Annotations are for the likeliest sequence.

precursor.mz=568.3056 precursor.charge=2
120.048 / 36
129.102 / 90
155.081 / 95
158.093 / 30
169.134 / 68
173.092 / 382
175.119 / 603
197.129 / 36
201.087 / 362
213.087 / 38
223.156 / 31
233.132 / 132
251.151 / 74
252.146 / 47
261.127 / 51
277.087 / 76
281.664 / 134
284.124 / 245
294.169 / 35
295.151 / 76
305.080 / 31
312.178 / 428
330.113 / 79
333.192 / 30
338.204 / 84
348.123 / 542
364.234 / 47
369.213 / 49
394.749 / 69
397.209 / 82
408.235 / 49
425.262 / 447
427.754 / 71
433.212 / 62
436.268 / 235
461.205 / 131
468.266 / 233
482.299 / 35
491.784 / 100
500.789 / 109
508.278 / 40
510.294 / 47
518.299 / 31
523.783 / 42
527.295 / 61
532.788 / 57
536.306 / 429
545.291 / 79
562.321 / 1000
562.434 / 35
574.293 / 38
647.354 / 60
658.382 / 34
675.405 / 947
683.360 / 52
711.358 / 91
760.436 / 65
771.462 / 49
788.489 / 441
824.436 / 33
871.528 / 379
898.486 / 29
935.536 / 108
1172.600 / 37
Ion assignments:
m/z 175.119: y1
m/z 312.178: y2
m/z 425.262: y3
m/z 562.321: y4
m/z 281.664: y4^2
m/z 675.405: y5
m/z 338.204: y5^2
m/z 788.489: y6
m/z 394.749: y6^2
m/z 468.266: y7^2
m/z 532.788: y8^2
m/z 201.087: b2
m/z 348.123: b3
m/z 461.205: b4
m/z 574.293: b5
m/z 824.436: b7
m/z 158.093: y1-17
m/z 294.169: y2-18
m/z 295.151: y2-17
m/z 408.235: y3-17
m/z 545.291: y4-17
m/z 658.382: y5-17
m/z 771.462: y6-17
m/z 871.528: y7-64
m/z 436.268: y7-64^2
m/z 500.789: y8-64^2
m/z 523.783: y8-18^2
m/z 284.124: b3-64
m/z 330.113: b3-18
m/z 397.209: b4-64
m/z 510.294: b5-64
m/z 647.354: b6-64
m/z 760.436: b7-64
m/z 173.092: a2
m/z 433.212: a4
m/z 536.306: precursor-64^2
m/z 223.156: internal-LH-28
m/z 233.132: internal-M[Oxidation]I-28
m/z 251.151: internal-LH
m/z 261.127: internal-M[Oxidation]I
m/z 277.087: internal-EM[Oxidation]
m/z 364.234: internal-ILH
Hits: {"AEM[Oxidation]ILHLHR": "99%"}
Chemical formula: C49H82N16O13S
Precursor mass error: -0.1 ppm
Share of listed intensity explained: 88%
Neutral mass: 1134.597 Da

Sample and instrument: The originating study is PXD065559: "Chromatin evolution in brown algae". The study surveys histone post-translational modifications across brown algae and an outgroup to trace chromatin evolution. Histones from fertile gametophytes of several species were profiled by mass spectrometry to identify modifications, alongside ChIP-seq and RNA-seq. Sample details: organism: Undaria pinnatifida; medium: Provasoli enriched seawater; extract: acid-extracted histones, in-gel trypsin digest; method: Orbitrap Astral, data-dependent acquisition. Protease: trypsin. The fragmentation method was HCD.